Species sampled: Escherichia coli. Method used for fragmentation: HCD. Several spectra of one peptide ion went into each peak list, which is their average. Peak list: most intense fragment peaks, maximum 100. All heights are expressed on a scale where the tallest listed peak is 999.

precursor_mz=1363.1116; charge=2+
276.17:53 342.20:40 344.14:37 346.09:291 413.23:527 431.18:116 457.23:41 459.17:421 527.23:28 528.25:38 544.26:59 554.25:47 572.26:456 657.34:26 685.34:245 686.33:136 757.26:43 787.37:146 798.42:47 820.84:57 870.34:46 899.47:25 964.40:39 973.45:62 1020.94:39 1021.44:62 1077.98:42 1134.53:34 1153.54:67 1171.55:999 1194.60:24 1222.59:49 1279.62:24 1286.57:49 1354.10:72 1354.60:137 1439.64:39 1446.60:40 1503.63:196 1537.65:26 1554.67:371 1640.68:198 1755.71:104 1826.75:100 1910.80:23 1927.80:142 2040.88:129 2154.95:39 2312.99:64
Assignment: DDDILILTADHGC[+57.0215]DPTWTGTDHTR (prob. 0.99)
Monoisotopic mass: 2724.2086 Da
Explained intensity: 95%
Bonds covered: 18 of 23
Source protein: Phosphopentomutase (deoB, P0A6K6)
Protein positions: 338-361
Residues whose order the peaks leave open: P15-T16, G19-T20, T23-R24
Labelled peaks:
y2 276.17
y3 413.23
y4 528.25
y6 686.33
y7 787.37
y8 973.45
y10 1171.55
y11 1286.57
y12 1446.60
y13 1503.63
y14 1640.68
y14^2 820.84
y15 1755.71
y16 1826.75
y17 1927.80
y17^2 964.40
y18 2040.88
y18^2 1020.94
b3 346.09
b4 459.17
b5 572.26
b6 685.34
b7 798.42
b8 899.47
b11 1222.59
b12 1279.62
b13 1439.64
b14 1554.67
b21 2312.99
y10-H2O 1153.54
b5-H2O 554.25
a4 431.18
a5 544.26
a6 657.34
a11 1194.60
precursor-H2O^2 1354.10
precursor-NH3^2 1354.60
int. DIL 342.20
int. DDI 344.14
int. DDIL 457.23
y18^2 isotope 1021.44